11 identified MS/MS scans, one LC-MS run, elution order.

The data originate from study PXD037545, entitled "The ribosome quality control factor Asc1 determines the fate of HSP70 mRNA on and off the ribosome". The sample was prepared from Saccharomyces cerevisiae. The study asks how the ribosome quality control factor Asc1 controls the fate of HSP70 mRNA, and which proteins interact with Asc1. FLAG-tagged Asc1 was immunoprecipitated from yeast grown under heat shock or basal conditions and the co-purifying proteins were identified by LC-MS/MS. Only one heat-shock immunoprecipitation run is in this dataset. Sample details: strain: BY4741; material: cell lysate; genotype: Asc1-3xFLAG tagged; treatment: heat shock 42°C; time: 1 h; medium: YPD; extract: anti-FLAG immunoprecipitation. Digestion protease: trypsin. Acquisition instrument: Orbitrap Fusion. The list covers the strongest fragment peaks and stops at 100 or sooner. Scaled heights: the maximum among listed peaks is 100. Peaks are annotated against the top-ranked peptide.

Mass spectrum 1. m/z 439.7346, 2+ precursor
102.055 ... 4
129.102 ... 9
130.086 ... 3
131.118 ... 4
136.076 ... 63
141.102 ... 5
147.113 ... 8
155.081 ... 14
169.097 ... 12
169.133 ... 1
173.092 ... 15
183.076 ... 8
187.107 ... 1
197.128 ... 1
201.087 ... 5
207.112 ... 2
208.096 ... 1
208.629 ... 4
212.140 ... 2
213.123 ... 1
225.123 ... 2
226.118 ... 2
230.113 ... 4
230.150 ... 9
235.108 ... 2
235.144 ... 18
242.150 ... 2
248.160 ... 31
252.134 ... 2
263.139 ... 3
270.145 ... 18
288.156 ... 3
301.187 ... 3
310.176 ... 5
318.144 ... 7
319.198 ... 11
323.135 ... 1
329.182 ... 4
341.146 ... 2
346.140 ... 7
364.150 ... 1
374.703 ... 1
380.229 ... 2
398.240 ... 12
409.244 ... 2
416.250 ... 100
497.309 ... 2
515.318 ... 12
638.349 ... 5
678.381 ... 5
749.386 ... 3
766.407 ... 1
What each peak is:
102.06 a1+
129.10 y1-H2O+
130.09 y1-NH3+
136.08 immonium Y
141.10 PA-CO internal
147.11 y1+
169.10 PA internal
169.13 VP-CO internal
173.09 a2+
183.08 b2-H2O+
197.13 VP internal
201.09 b2+
207.11 AY-CO internal
208.63 y4++
230.15 y2-H2O+
235.11 AY internal
235.14 YV-CO internal
248.16 y2+
252.13 PAT-H2O internal
263.14 YV internal
270.15 PAT internal
301.19 y3-H2O+
319.20 y3+
346.14 b3-H2O+
364.15 b3+
398.24 y4-H2O+
416.25 y4+
497.31 y5-H2O+
515.32 y5+
678.38 y6+
Peptide: EAYVPATK (0.99)
Elemental formula: C40H63N9O13 | Calculated monoisotopic mass: 877.4545 Da | Precursor mass error: +0.1 ppm | Species: Saccharomyces cerevisiae | Residues the ladder does not order: E1-A2

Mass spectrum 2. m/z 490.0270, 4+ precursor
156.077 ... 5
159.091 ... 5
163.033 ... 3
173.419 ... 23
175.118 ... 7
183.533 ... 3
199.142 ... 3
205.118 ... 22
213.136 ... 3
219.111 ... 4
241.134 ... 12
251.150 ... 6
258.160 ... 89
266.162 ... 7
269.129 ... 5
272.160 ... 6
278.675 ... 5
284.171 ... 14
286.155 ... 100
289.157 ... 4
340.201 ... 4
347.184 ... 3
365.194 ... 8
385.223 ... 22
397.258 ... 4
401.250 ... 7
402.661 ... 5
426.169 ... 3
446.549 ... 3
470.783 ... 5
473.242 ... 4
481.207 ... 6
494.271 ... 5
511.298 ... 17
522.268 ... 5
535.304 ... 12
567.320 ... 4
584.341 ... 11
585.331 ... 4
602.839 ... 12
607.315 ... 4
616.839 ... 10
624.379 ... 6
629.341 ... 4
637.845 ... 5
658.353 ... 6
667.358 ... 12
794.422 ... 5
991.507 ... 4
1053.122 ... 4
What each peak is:
266.16 y2-H2O+
284.17 y2+
365.19 NLH internal
397.26 y3+
470.78 b9++
494.27 y4-NH3+
511.30 y4+
535.30 b10++
567.32 b6-NH3+
584.34 b6+
616.84 b11++
624.38 y5+
629.34 y10-NH3++
637.85 y10++
658.35 b12-H2O++
667.36 b12++
794.42 y13++
Peptide: AGLKDVVTREYTINLHK (0.99)
Elemental formula: C87H145N25O26 | Calculated monoisotopic mass: 1956.0793 Da | Precursor mass error: -0.2 ppm | Residues the ladder does not order: A1-K4, D5-V6, T8-R9, H16-K17

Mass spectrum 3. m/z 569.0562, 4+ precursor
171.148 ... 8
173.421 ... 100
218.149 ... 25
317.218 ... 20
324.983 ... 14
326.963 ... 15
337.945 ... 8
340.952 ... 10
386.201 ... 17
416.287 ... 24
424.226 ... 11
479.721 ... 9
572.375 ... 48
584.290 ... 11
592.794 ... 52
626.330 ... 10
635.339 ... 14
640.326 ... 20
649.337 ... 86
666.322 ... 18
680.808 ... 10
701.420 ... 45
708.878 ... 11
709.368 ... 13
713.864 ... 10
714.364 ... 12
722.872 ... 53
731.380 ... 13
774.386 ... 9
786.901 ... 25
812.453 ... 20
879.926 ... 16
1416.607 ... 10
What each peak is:
218.15 y2+
317.22 y3+
416.29 y4+
424.23 YLF internal
572.38 y6+
592.79 b9++
640.33 b10-H2O++
649.34 b10++
701.42 y7+
713.86 b11-H2O++
714.36 b11-NH3++
722.87 b11++
786.90 b12++
812.45 y8-NH3+
879.93 b14++
Peptide: EDRNKIHQYLFQEGVVVAK (0.99)
Elemental formula: C102H161N29O30 | Calculated monoisotopic mass: 2272.1964 Da | Precursor mass error: -0.3 ppm | Species: Saccharomyces cerevisiae | Residues the ladder does not order: E1-Y9, A18-K19

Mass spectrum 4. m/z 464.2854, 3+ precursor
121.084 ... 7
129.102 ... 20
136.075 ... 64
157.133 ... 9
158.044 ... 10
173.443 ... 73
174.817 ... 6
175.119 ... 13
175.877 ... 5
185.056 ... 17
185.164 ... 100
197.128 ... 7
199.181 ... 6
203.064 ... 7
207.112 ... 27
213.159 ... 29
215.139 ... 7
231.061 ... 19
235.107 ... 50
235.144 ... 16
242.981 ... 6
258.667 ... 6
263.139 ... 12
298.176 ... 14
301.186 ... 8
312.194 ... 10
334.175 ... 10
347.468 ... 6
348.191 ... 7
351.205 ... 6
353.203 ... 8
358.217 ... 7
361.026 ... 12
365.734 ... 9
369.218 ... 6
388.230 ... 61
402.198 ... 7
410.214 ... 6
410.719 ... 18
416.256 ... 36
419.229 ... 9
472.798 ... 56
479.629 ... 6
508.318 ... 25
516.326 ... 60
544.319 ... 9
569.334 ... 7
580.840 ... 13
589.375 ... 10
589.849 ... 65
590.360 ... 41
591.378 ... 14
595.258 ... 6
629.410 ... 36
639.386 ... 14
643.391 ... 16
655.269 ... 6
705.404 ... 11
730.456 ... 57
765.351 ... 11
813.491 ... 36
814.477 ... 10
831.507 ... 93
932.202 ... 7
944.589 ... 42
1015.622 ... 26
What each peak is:
136.08 immonium Y
175.12 y1+
185.16 a2+
197.13 LT-H2O internal
207.11 YA-CO internal
213.16 b2+
215.14 LT internal
235.11 YA internal
235.14 VY-CO internal
258.67 y5++
263.14 VY internal
334.18 VYA internal
348.19 YAL internal
358.22 b3-H2O+
365.73 y7++
388.23 y4+
416.26 y8++
472.80 y9++
508.32 y10++
516.33 y5+
580.84 y11-H2O++
589.85 y11++
629.41 y6+
639.39 y12++
730.46 y7+
813.49 y8-H2O+
814.48 y8-NH3+
831.51 y8+
944.59 y9+
1015.62 y10+
Peptide: IVYALTTIKGVGR (0.99)
Elemental formula: C64H111N17O17 | Calculated monoisotopic mass: 1389.8344 Da | Precursor mass error: -0.0 ppm | Species: Saccharomyces cerevisiae | Residues the ladder does not order: G10-G12

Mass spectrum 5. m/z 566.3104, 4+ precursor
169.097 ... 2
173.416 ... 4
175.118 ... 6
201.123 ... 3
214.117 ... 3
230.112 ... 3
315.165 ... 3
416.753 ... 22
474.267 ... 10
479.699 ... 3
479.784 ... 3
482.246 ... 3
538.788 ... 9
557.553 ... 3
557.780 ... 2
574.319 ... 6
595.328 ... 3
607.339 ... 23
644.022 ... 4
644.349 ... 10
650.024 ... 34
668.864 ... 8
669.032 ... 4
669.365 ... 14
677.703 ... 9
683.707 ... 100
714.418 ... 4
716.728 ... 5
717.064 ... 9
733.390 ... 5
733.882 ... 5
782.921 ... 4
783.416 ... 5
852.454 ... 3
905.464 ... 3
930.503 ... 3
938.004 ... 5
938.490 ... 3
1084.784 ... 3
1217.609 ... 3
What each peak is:
175.12 y1+
201.12 VT internal
214.12 b3+
230.11 TQ internal
315.17 b4+
416.75 y7++
474.27 y8++
538.79 y9++
574.32 y14+++
595.33 y10++
607.34 y15+++
650.02 y16+++
668.86 y11++
683.71 y17+++
714.42 y6-NH3+
716.73 y18+++
717.06 y18+++ iso1
733.39 y12++
782.92 y13++
783.42 y13++ iso1
852.45 y14-NH3++
930.50 y8-NH3+
938.49 b17++
Peptide: GGVTQVRVEFLEDTSRTIVR (0.99)
Elemental formula: C97H164N30O32 | Calculated monoisotopic mass: 2261.2128 Da | Precursor mass error: -0.1 ppm | Residues the ladder does not order: T14-T17, I18-V19

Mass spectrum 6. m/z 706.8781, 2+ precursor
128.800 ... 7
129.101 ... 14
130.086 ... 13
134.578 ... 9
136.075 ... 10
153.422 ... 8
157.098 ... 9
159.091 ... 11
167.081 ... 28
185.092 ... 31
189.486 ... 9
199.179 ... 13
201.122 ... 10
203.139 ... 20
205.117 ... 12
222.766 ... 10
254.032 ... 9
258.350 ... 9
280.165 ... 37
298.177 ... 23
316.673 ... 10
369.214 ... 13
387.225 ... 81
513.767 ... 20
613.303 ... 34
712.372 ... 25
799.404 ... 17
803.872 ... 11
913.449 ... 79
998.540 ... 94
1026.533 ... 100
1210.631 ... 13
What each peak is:
157.10 PS-CO internal
167.08 PS-H2O internal
185.09 PS internal
201.12 SL internal
203.14 y2+
280.17 LPS-H2O internal
298.18 LPS internal
369.21 y4-H2O+
387.23 y4+
513.77 b9++
613.30 b5+
712.37 b6+
799.40 b7+
913.45 b8+
998.54 a9+
1026.53 b9+
Peptide: NRNIDVSNLPSLA (0.99)
Elemental formula: C59H101N19O21 | Calculated monoisotopic mass: 1411.7419 Da | Precursor mass error: -0.2 ppm | Species: Saccharomyces cerevisiae | Residues the ladder does not order: N1-D5, P10-S11, L12-A13

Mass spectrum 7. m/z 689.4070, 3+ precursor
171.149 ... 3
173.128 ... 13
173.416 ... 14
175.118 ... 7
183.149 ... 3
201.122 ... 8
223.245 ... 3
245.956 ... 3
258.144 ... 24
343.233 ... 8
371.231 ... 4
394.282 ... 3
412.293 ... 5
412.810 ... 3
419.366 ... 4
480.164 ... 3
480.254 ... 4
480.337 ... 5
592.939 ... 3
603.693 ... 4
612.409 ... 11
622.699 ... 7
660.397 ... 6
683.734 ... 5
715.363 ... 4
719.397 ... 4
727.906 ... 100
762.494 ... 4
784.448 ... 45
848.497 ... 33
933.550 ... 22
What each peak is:
173.13 a2+
175.12 y1+
201.12 b2+
258.14 b3+
343.23 a4+
371.23 b4+
412.29 LGLK internal
603.69 y16+++
612.41 b6+
622.70 y17+++
660.40 y18+++
683.73 precursor-NH3+++
719.40 y13-NH3++
727.91 y13++
784.45 y14++
848.50 y15++
933.55 y17++
Peptide: SLGLKLPLSVINVSAQRDR (0.90)
Elemental formula: C90H160N28O27 | Calculated monoisotopic mass: 2065.2008 Da | Precursor mass error: -0.8 ppm | Residues the ladder does not order: P7-D18

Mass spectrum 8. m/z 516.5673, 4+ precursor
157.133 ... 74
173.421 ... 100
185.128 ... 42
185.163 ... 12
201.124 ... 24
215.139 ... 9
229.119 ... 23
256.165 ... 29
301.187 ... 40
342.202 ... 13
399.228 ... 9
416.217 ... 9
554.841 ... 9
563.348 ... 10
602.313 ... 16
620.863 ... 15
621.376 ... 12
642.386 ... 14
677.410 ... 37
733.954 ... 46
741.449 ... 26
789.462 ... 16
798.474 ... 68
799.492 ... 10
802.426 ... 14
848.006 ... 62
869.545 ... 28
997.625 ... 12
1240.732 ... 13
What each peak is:
157.13 a2+
185.13 b2+
201.12 VE-CO internal
229.12 VE internal
256.17 b3+
301.19 y3+
342.20 IVE internal
416.22 y4+
554.84 y10-NH3++
563.35 y10++
620.86 y11++
642.39 y6+
677.41 y12++
733.95 y13++
741.45 y7+
789.46 y14-H2O++
798.47 y14++
848.01 y15++
869.55 y8+
997.63 y9+
1240.73 y11+
Peptide: LAAIVEIIDQKKVLIDGPK (0.99)
Elemental formula: C95H167N23O27 | Calculated monoisotopic mass: 2062.2402 Da | Precursor mass error: -0.0 ppm | Residues the ladder does not order: L1-A2, G17-K19

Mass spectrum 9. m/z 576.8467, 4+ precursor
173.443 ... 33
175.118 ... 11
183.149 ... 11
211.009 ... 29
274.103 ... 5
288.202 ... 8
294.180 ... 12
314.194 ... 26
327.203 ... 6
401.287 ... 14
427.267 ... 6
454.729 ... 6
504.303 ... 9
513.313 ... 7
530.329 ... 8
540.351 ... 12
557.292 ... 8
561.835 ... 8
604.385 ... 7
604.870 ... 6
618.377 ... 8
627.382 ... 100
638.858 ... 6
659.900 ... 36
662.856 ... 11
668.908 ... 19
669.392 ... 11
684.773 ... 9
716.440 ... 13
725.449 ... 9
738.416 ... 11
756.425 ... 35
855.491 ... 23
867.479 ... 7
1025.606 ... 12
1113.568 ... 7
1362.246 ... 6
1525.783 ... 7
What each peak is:
175.12 y1+
288.20 y2+
314.19 y5++
401.29 y3+
427.27 b5+
504.30 b11-H2O++
513.31 b11++
530.33 y4+
540.35 b6+
561.84 b12++
618.38 b13++
627.38 y5+
659.90 b14-H2O++
668.91 b14++
716.44 b15-H2O++
725.45 b15++
738.42 y6-H2O+
756.43 y6+
855.49 y7+
1025.61 b11+
Peptide: AGKGLIKVNGSPITLVEPEILR (0.99)
Elemental formula: C104H182N28O30 | Calculated monoisotopic mass: 2303.3577 Da | Precursor mass error: +0.0 ppm | Species: Saccharomyces cerevisiae | Residues the ladder does not order: A1-L5, K7-S11

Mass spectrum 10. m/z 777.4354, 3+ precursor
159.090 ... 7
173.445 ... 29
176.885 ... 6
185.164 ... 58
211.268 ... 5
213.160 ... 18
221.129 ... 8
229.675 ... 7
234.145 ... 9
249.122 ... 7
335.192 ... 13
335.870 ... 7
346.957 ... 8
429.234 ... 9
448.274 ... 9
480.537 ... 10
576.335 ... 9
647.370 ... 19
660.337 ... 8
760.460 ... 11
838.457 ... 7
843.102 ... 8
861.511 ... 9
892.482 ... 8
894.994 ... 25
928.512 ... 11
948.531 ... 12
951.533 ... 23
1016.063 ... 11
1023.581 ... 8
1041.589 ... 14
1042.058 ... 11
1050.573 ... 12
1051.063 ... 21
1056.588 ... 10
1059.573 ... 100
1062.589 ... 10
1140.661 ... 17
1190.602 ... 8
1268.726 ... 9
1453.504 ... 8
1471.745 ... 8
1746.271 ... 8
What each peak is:
185.16 a2+
213.16 b2+
234.15 y2+
335.19 y3+
429.23 b4+
448.27 y4+
576.34 y5+
647.37 y6+
760.46 y7+
838.46 y15++
861.51 y8+
894.99 y16++
948.53 y9+
951.53 y17++
1016.06 y18++
1023.58 b9-H2O+
1041.59 b9+
1050.57 y19-H2O++
1051.06 y19-NH3++
1059.57 y19++
1062.59 y10+
1140.66 b10+
1268.73 b11+
Peptide: VISEILTREVQNSTLAQLTSK (0.99)
Elemental formula: C100H176N28O35 | Calculated monoisotopic mass: 2329.2853 Da | Precursor mass error: -0.4 ppm | Species: Saccharomyces cerevisiae | Residues the ladder does not order: V1-I2, T7-E9, S20-K21

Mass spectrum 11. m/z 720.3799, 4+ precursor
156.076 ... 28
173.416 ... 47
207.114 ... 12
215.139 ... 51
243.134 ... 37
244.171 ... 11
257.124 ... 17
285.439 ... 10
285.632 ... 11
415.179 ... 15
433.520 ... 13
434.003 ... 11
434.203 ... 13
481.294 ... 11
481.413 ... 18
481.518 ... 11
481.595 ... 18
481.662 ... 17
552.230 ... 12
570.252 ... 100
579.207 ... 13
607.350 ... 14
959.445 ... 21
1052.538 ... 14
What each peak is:
156.08 y1+
215.14 a2+
243.13 b2+
257.12 y2+
285.63 y5++
415.18 PSET internal
434.20 SFQA internal
570.25 y5+
959.45 y8+
Peptide: LESFQAVYNKLTGKQIVFEIPSETH (0.90)
Elemental formula: C132H204N32O40 | Calculated monoisotopic mass: 2877.4913 Da | Precursor mass error: -0.3 ppm | Species: Saccharomyces cerevisiae | Residues the ladder does not order: L1-E2, S3-V17, F18-I20, P21-E23